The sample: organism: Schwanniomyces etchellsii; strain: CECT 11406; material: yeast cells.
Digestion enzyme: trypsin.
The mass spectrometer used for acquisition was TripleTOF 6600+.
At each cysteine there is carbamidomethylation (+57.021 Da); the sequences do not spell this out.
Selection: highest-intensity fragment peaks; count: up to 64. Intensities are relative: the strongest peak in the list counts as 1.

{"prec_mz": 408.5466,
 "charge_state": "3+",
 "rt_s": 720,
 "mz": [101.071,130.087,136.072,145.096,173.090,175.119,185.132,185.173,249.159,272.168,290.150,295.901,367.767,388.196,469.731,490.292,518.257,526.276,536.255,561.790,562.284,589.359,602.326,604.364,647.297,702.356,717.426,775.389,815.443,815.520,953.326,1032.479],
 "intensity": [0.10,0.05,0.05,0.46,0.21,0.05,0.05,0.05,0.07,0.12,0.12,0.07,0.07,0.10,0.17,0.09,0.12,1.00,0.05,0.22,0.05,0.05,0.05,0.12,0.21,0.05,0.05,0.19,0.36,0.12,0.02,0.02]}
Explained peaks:
m/z 175.119: y1 +R
m/z 290.150: y2 +D
m/z 518.257: y4 +VE
m/z 647.297: y5 +E
m/z 775.389: y6 +K
m/z 388.196: y6 2+
m/z 469.731: y7 2+ +Y
m/z 526.276: y8 2+ +L
m/z 561.790: y9 2+ +A
m/z 173.090: b2 +TA
m/z 1032.479: b9-NH3
m/z 145.096: a2
Plausible peptides:
* TALYKEVEDR [firm]
Modified residues: none
Formula: C53H86N14O19
Calculated monoisotopic mass: 1222.6194 Da
Precursor error: -1.1 ppm
Share of listed intensity explained: 64%
Backbone bonds with an ion: 8 of 9
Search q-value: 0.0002
Measured neutral mass: 1222.618 Da